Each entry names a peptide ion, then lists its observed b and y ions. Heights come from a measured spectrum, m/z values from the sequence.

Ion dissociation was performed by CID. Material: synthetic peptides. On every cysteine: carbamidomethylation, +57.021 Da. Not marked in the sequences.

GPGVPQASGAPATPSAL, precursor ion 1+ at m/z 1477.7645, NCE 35
1167.600 : 100% y13
1091.548 : 54% b13
822.410 : 41% b10
656.361 : 26% y7
1346.670 : 21% b16
990.500 : 11% b12
1323.690 : 9% y15
1275.633 : 6% b15
942.489 : 5% y11
871.452 : 5% y10
694.352 : 4% b8
751.373 : 4% b9
919.463 : 4% b11
727.398 : 4% y8
607.320 : 3% b7
784.420 : 2% y9
536.283 : 2% b6
1188.601 : 1% b14
1420.743 : 1% y16
1070.548 : 1% y12
1266.669 : 1% y14
488.271 : 1% y5

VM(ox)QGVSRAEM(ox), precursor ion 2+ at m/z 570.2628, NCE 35
893.415 : 100% y8
609.266 : 80% y5
765.356 : 56% y7
974.472 : 40% b9
247.111 : 36% b2
520.729 : 32% y9^2
166.053 : 25% y1
531.260 : 24% b5
845.430 : 21% b8
522.234 : 19% y4
487.740 : 19% b9^2
708.334 : 17% y6
375.170 : 15% b3
774.393 : 14% b7
432.191 : 13% b4
447.211 : 8% y8^2
366.133 : 8% y3
295.096 : 6% y2
618.292 : 3% b6
423.219 : 2% b8^2
387.700 : 1% b7^2
354.671 : 1% y6^2
1040.450 : 1% y9
305.137 : 1% y5^2
383.182 : 1% y7^2

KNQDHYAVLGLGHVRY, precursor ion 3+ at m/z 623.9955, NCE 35
801.437 : 100% y7
563.786 : 89% b10^2
871.442 : 83% y15^2
535.275 : 64% b9^2
631.331 : 62% y5
478.733 : 52% b8^2
429.199 : 49% b7^2
914.521 : 38% y8
574.310 : 30% y4
692.878 : 30% y12^2
457.764 : 23% y8^2
744.415 : 22% y6
766.902 : 20% b14^2
437.251 : 18% y3
542.817 : 18% y10^2
717.368 : 18% b13^2
401.222 : 18% y7^2
486.231 : 17% b4
507.298 : 17% y9^2
814.421 : 17% y14^2
956.458 : 16% b8
648.838 : 14% b12^2
844.953 : 14% b15^2
750.391 : 12% y13^2
338.182 : 12% y2
316.169 : 11% y5^2
1013.589 : 10% y9
857.390 : 10% b7
372.711 : 8% y6^2
393.680 : 7% b6^2
287.658 : 7% y4^2
1084.626 : 6% y10
1069.542 : 6% b9
786.353 : 5% b6
312.148 : 4% b5^2
1126.564 : 4% b10
371.204 : 4% b3
243.145 : 4% b2
182.081 : 2% y1
1239.648 : 1% b11
1296.670 : 1% b12
1247.690 : 1% y11
219.129 : 1% y3^2
1384.748 : 1% y12
186.106 : 1% b3^2
620.328 : 1% b11^2
1499.775 : 1% y13

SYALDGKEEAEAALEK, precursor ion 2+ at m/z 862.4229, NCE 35
1174.595 : 100% y11
989.479 : 82% y9
737.375 : 70% y14^2
1289.622 : 65% y12
731.393 : 41% y7
701.857 : 40% y13^2
531.314 : 31% y5
322.140 : 28% b3
1335.606 : 28% b13
1448.690 : 21% b14
993.452 : 18% b9
587.801 : 18% y11^2
645.315 : 17% y12^2
1117.573 : 17% y10
1193.532 : 17% b11
1577.733 : 17% b15
550.251 : 16% b5
660.356 : 15% y6
389.239 : 15% y3
1264.569 : 14% b12
460.277 : 14% y4
1402.706 : 13% y13
1064.490 : 11% b10
668.307 : 10% b13^2
632.788 : 9% b12^2
1473.743 : 8% y14
735.367 : 8% b7
597.270 : 7% b11^2
276.155 : 7% y2
251.103 : 6% b2
435.224 : 6% b4
818.907 : 6% y15^2
559.290 : 5% y10^2
497.230 : 5% b9^2
607.272 : 3% b6
724.849 : 3% b14^2
789.370 : 2% b15^2
495.243 : 1% y9^2
864.410 : 1% b8

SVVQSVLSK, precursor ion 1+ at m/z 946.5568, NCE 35
760.456 : 100% y7
533.329 : 98% y5
661.388 : 61% y6
446.297 : 44% y4
600.335 : 40% b6
347.229 : 36% y3
713.419 : 36% b7
501.267 : 34% b5
800.451 : 23% b8
414.235 : 20% b4
286.176 : 8% b3
859.525 : 2% y8

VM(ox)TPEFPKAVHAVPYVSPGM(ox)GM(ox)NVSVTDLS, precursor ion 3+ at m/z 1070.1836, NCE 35
842.432 : 100% b15^2
935.482 : 51% b17^2
1426.619 : 40% y14
1339.587 : 38% y13
712.374 : 34% b13^2
1038.477 : 26% y10
1017.507 : 17% b9
834.420 : 16% y8
1785.803 : 15% y17
1423.740 : 14% b13
1012.519 : 14% b19^2
946.470 : 12% b8
818.375 : 11% b7
981.456 : 10% y9
1245.087 : 8% b23^2
1188.065 : 7% b22^2
1046.988 : 7% y20^2
435.209 : 7% y4
621.309 : 6% y6
1382.670 : 6% y26^2
348.159 : 6% b3
1096.522 : 4% y21^2
1116.576 : 4% b10
1438.195 : 4% b27^2
1324.672 : 4% b12
1525.687 : 4% y15
720.377 : 3% y7
1185.513 : 3% y11
1132.040 : 3% y22^2
721.323 : 3% b6
1253.635 : 3% b11
627.321 : 2% b11^2
574.254 : 2% b5
1318.148 : 2% y25^2
534.277 : 2% y5
1552.250 : 2% b29^2
509.257 : 2% b9^2
1196.088 : 2% y23^2
1114.548 : 2% b21^2
1782.925 : 1% b16
1688.751 : 1% y16
1520.793 : 1% b14
1555.238 : 1% y29^2
334.161 : 1% y3
445.212 : 1% b4
1683.856 : 1% b15
1955.909 : 1% y19

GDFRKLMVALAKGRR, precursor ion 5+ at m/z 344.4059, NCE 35
294.190 : 100% y5^2
386.251 : 63% y7^2
474.260 : 42% b8^2
350.732 : 37% y6^2
435.785 : 32% y8^2
509.779 : 25% b9^2
258.672 : 23% y4^2
424.726 : 17% b7^2
175.119 : 10% y1
501.305 : 10% y9^2
257.836 : 10% y7^3
234.157 : 9% y6^3
172.784 : 8% y4^3
173.056 : 8% b2
372.234 : 7% y10^3
359.206 : 6% b6^2
290.859 : 6% y8^3
401.562 : 5% b11^3
196.463 : 4% y5^3
566.321 : 4% b10^2
316.509 : 4% b8^3
476.225 : 3% b4
515.301 : 3% b14^3
604.320 : 3% b5
239.806 : 2% b6^3
194.624 : 2% y3^2
414.932 : 2% y11^3
516.336 : 2% y4
444.260 : 2% b12^3
717.404 : 1% b6
463.267 : 1% b13^3
557.848 : 1% y10^2
320.124 : 1% b3
130.085 : 1% y3^3
466.966 : 1% y12^3
166.114 : 1% y2^2
202.112 : 1% b5^3
699.946 : 1% y12^2
700.458 : 1% y6
587.374 : 1% y5
340.188 : 1% b9^3
848.445 : 1% b7
554.331 : 1% y14^3
621.895 : 1% y11^2

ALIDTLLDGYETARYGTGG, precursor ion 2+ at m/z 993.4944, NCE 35
1532.796 : 100% b14
610.294 : 99% y6
911.422 : 70% y9
1131.506 : 70% y11
1246.533 : 68% y12
1359.618 : 65% y13
782.379 : 54% y8
855.482 : 42% b8
681.331 : 37% y7
454.193 : 36% y5
1376.694 : 32% b13
1204.610 : 32% b11
1075.567 : 32% b10
912.504 : 31% b9
627.371 : 30% b6
1695.859 : 27% b15
740.455 : 25% b7
1074.485 : 22% y10
1305.657 : 22% b12
955.978 : 22% b18^2
766.901 : 20% b14^2
848.433 : 14% b15^2
514.287 : 14% b5
901.434 : 11% y17^2
1472.702 : 8% y14
844.892 : 7% y16^2
1752.880 : 6% b16
1688.776 : 5% y16
413.239 : 5% b4
1573.749 : 5% y15
291.130 : 2% y4
566.257 : 2% y11^2
680.312 : 2% y13^2
736.854 : 1% y14^2
298.213 : 1% b3
456.215 : 1% y9^2
623.770 : 1% y12^2
1801.860 : 1% y17

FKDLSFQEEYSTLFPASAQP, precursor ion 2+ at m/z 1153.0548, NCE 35
1095.523 : 100% b19^2
1735.821 : 94% b14
1588.753 : 54% b13
570.288 : 40% y6
717.357 : 34% y7
1287.589 : 18% b10
1124.526 : 12% b9
1475.669 : 10% b12
1018.520 : 10% y10
995.483 : 10% b8
1374.621 : 10% b11
1031.494 : 10% b18^2
866.441 : 5% b7
1903.911 : 5% b16
738.338 : 4% b12^2
738.382 : 4% b6
952.459 : 4% b16^2
830.441 : 4% y8
931.488 : 3% y9
1181.584 : 3% y11
1439.669 : 3% y13
591.314 : 3% b5
1310.626 : 3% y12
1079.521 : 3% y19^2
1567.728 : 3% y14
504.282 : 2% b4
1990.943 : 2% b17
868.414 : 2% b14^2
916.941 : 2% b15^2
1832.874 : 2% b15
1714.796 : 2% y15
473.235 : 1% y5
402.198 : 1% y4
644.298 : 1% b10^2
1914.912 : 1% y17
794.880 : 1% b13^2
1801.828 : 1% y16
391.198 : 1% b3